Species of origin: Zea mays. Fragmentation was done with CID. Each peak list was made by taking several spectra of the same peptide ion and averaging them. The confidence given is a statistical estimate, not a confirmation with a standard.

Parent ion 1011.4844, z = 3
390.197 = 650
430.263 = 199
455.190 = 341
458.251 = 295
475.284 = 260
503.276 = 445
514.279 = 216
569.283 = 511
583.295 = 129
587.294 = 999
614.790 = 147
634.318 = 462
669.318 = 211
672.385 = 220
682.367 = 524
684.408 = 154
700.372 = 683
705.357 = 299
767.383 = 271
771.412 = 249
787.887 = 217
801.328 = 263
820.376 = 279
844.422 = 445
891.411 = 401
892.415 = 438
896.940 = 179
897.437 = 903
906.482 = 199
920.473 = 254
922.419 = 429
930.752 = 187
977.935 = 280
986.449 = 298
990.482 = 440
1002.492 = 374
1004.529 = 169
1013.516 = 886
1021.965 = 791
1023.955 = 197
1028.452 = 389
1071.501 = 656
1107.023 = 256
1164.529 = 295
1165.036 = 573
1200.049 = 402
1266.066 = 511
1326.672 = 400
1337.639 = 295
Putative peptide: LEFLMADAVAQGADC(+57.02)VITVGGIQSNHC(+57.02)R
Chance of being right: 90%
Explained intensity: 46%; Bonds covered: 13 of 27; Order not shown by the fragments: L1-E2, G12-I17, T18-V19, G20-I22, Q23-R28
Assigned peaks:
801.328	y6
1028.452	y9
614.790	y11 2+
922.419	y17 2+
986.449	y18 2+
1021.965	y19 2+
1071.501	y20 2+
1107.023	y21 2+
1164.529	y22 2+
1200.049	y23 2+
930.752	y26 3+
390.197	b3
503.276	b4
634.318	b5
705.357	b6
820.376	b7
891.411	b8
990.482	b9
977.935	y18-NH3 2+
475.284	a4
892.415	b8 isotope
1165.036	y22 2+ isotope